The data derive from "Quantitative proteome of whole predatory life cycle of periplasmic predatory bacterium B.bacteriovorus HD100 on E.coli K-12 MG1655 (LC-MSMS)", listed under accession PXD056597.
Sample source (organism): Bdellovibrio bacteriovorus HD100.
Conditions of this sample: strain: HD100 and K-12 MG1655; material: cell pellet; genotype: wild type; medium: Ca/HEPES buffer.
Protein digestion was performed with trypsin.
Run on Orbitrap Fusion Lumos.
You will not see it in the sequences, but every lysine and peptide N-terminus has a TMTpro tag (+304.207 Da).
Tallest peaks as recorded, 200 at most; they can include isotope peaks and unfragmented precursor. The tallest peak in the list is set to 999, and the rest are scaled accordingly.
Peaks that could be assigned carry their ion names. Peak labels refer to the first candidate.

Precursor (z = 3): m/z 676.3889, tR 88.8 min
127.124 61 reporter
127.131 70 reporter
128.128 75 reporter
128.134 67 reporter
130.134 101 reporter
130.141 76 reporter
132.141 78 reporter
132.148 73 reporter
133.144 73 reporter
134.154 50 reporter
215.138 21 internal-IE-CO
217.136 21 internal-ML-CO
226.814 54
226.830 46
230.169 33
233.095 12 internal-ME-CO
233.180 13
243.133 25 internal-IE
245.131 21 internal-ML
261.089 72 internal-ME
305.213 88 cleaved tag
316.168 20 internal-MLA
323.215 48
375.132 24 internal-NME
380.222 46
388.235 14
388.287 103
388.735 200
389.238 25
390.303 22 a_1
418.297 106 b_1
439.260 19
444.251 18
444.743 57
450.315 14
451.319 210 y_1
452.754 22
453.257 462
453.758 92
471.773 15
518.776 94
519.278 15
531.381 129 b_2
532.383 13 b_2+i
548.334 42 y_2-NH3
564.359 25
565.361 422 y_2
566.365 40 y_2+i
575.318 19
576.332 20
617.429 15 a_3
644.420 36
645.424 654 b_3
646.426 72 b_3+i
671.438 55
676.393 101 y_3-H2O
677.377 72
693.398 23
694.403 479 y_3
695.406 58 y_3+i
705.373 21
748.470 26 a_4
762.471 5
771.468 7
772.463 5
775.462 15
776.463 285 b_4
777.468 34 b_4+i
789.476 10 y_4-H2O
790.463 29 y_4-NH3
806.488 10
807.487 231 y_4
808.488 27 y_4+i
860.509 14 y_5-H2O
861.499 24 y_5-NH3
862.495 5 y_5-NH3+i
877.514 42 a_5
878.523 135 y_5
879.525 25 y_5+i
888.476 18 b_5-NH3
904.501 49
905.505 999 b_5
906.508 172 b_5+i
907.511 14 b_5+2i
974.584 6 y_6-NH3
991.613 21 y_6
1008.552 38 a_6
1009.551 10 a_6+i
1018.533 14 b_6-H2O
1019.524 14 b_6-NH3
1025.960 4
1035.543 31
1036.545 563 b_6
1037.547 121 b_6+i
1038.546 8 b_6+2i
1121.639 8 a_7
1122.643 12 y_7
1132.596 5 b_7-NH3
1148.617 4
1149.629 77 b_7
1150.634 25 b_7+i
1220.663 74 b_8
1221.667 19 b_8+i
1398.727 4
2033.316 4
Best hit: LLNMEMLAIENK
P(correct): 0.99
PTMs: only the fixed ones; Elemental formula: C77[13C]14H157N17[15N]4O25S2; Precursor mass error: -0.2 ppm; Protein match: Uncharacterized protein (Bd2227, Q6MKZ9); Protein positions: 45-56; Order not fixed by the main ion series: none